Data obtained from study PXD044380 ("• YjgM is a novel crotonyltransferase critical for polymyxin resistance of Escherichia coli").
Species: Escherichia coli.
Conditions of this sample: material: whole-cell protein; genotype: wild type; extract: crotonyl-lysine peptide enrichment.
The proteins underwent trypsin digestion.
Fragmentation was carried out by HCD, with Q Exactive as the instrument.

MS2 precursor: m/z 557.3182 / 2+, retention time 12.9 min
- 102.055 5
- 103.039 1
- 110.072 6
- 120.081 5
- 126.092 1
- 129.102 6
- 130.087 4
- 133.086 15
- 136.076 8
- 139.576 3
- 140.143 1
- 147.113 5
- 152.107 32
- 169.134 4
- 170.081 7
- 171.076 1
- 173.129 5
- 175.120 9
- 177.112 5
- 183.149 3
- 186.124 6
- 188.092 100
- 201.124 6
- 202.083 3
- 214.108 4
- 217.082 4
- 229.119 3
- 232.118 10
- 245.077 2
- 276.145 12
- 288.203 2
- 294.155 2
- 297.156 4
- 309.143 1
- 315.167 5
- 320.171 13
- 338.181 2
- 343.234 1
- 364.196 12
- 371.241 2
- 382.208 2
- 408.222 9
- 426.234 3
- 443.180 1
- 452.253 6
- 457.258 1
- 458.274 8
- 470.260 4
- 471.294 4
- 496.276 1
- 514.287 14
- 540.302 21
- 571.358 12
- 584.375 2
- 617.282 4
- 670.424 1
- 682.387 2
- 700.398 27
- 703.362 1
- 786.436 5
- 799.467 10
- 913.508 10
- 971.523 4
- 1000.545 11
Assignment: ISNVELSK(+68.03)R, 99%
Mods: crotonylation on K8 | Elemental formula: C48H84N14O16 | Precursor error: +2.6 ppm | Matched intensity: 25% | Cleavages seen: 8 of 8 | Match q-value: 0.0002 | Source protein: Leucine-responsive regulatory protein (lrp, P0ACJ2) | Location: 29-37 | Organism: Escherichia coli | Order taken from the database: none
Explained peaks:
ion	m/z
E immonium	102.055
a(2)+	173.129
y(1)+	175.120
b(2)+	201.124
b(3)-H2O+	297.156
b(3)+	315.167
y(2)+	371.241
y(7)++	457.258
y(3)+	458.274
b(8)++	470.260
y(4)+	571.358
y(5)-H2O+	682.387
y(5)+	700.398
y(6)+	799.467
y(7)+	913.508
y(8)+	1000.545